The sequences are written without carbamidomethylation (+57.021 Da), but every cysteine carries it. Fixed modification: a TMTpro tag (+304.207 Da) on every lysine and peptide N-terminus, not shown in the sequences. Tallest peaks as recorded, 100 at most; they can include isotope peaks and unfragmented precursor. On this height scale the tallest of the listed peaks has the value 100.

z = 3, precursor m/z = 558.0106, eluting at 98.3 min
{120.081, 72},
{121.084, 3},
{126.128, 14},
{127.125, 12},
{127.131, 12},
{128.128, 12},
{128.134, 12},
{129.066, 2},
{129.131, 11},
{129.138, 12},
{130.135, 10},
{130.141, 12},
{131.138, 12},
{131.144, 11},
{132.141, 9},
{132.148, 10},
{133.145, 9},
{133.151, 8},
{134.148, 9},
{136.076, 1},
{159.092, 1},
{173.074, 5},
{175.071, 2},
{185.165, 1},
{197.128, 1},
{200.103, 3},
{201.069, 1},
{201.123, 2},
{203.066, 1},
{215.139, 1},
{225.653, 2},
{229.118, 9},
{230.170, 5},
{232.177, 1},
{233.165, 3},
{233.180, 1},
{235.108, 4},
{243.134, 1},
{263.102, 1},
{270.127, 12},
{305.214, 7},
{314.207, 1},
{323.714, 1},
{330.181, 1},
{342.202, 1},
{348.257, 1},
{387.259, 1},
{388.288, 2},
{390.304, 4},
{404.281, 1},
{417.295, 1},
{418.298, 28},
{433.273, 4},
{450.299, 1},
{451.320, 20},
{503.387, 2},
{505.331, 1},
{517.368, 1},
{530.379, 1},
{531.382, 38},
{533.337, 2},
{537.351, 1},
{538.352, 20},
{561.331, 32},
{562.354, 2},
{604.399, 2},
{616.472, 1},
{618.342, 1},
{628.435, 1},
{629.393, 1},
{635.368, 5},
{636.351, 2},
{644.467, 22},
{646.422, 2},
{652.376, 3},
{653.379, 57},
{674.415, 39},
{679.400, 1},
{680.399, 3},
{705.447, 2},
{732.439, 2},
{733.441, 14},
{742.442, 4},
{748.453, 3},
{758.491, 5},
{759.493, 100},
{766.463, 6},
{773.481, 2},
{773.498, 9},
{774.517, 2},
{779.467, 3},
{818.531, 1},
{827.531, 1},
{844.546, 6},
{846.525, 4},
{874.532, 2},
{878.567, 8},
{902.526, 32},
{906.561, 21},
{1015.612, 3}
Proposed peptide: LILDFLN[+0.9840]SK
Confidence: firm, 99%
PTMs: deamidation on N7 | Calculated mass: 1671.0104 Da | Error: -0.3 ppm | Share of listed intensity explained: 72% | Bond coverage: 8 of 8 | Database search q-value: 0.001 | Protein: WD repeat domain 47 (Wdr47, G3V9M3) | Location: 17-25 | Protein's organism: Rattus norvegicus | Order not shown by the fragments: none
Assigned peaks:
120.081 → F immonium
121.084 → F immonium iso1
126.128 → reporter ion
127.125 → reporter ion
127.131 → reporter ion
128.128 → reporter ion
128.134 → reporter ion
129.131 → reporter ion
129.138 → reporter ion
130.135 → reporter ion
130.141 → reporter ion
131.138 → reporter ion
131.144 → reporter ion
132.141 → reporter ion
132.148 → reporter ion
133.145 → reporter ion
133.151 → reporter ion
134.148 → reporter ion
175.071 → int(N[+0.9840]S-CO)
201.123 → int(LD-CO)
203.066 → int(N[+0.9840]S)
229.118 → int(LD)
235.108 → int(DF-CO)
263.102 → int(DF)
305.214 → intact tag
342.202 → int(ILD)
390.304 → a1
418.298 → b1
451.320 → y1
503.387 → a2
531.382 → b2
538.352 → y2
616.472 → a3
635.368 → y3-H2O
636.351 → y3-NH3
644.467 → b3
653.379 → y3
748.453 → y4-H2O
759.493 → b4
766.463 → y4
878.567 → a5
906.561 → b5

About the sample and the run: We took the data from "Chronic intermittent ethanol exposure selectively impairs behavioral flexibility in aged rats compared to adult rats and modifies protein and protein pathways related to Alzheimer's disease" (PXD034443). This one is from Rattus norvegicus. Proteins were cut into peptides with trypsin. Which instrument? Q Exactive HF.